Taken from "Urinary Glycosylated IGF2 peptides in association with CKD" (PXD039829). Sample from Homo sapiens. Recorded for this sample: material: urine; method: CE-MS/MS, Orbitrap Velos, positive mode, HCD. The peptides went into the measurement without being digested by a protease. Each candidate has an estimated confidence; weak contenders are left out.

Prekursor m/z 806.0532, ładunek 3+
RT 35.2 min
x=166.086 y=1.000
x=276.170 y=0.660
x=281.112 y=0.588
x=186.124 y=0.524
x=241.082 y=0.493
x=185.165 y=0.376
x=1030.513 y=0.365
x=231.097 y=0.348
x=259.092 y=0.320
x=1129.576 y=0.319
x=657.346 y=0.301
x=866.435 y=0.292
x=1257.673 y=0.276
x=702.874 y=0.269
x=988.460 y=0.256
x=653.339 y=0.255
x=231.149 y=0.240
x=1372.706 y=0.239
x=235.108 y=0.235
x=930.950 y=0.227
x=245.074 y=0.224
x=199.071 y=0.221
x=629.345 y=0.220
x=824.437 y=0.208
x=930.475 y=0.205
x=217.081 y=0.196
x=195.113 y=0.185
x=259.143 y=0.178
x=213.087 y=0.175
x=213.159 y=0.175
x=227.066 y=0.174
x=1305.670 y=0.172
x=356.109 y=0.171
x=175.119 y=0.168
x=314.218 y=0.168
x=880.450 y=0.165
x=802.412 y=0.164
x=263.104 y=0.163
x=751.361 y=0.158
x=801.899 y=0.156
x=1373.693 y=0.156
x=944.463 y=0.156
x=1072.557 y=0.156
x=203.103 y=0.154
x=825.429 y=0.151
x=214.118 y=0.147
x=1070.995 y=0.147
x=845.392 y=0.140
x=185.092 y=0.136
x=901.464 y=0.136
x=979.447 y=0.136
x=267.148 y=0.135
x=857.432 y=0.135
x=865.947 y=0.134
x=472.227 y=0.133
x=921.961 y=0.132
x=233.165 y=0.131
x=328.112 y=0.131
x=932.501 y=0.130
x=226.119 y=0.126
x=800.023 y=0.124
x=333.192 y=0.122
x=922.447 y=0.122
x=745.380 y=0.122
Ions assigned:
y1 166.086
b4^2 231.149
b2-NH3 259.143
y2-H2O 263.104
b2 276.170
y2 281.112
int KGK 314.218
b3 333.192
int WER 472.227
b10^2 653.339
b11^2 702.874
b13^2 824.437
b14-H2O^2 865.947
b15-H2O^2 930.475
b7 932.501
y17^2 1070.995
b10 1305.670
Leading candidate: FKGKWERPFEVKDTEEEDF, probability 0.99
Molecular formula: C111H158N26O35
Bond coverage: 9 of 18
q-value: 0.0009
Source protein: Alpha-1-antitrypsin (SERPINA1, P01009)
Neutral mass: 2415.138 Da
Residues the ladder does not order: F1-K2, W5-R7, P8-E10, K12-D13, T14-E17